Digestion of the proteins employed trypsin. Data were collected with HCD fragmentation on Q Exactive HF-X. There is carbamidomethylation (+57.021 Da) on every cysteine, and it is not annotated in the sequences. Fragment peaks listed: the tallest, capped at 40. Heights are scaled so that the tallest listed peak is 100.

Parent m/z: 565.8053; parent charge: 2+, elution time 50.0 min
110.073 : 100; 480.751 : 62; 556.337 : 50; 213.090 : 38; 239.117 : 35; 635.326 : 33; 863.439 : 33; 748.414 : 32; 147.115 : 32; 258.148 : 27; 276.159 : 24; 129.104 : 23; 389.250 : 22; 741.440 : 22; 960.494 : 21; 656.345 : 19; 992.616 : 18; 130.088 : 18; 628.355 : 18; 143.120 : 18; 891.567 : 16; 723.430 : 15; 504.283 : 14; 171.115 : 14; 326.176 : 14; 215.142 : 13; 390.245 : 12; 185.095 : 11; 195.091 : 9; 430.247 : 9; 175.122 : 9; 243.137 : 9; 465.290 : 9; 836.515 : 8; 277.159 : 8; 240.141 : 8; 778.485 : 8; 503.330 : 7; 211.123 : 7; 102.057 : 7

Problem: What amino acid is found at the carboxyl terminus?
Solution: R, that is, arginine.

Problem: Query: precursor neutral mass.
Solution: With 1.00728 as the proton mass, (m/z − 1.00728) × 2 = 1129.596 Da.

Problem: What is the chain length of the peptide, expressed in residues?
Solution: A total of 10 residues.

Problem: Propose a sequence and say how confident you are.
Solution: VAPDIMDTLR (99%)

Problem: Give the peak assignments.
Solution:
143.120,a2
171.115,b2
175.122,y1
326.176,int(PDI)
480.751,y8(2+)
504.283,y4
635.326,y5
748.414,y6
863.439,y7
960.494,y8

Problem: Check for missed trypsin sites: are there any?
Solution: Missed cleavages: none.

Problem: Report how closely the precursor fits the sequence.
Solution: The expected m/z is 565.7973, making the error +14.1 ppm.

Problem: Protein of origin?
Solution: Sugar-binding domain-containing protein (RAK27_08495, A0AAW9JPX4, Carnobacterium maltaromaticum), residues 11 to 20.

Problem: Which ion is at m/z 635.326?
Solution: Ion y5 is the peak at m/z 635.326: the last 5 residues (MDTLR), charge 1+.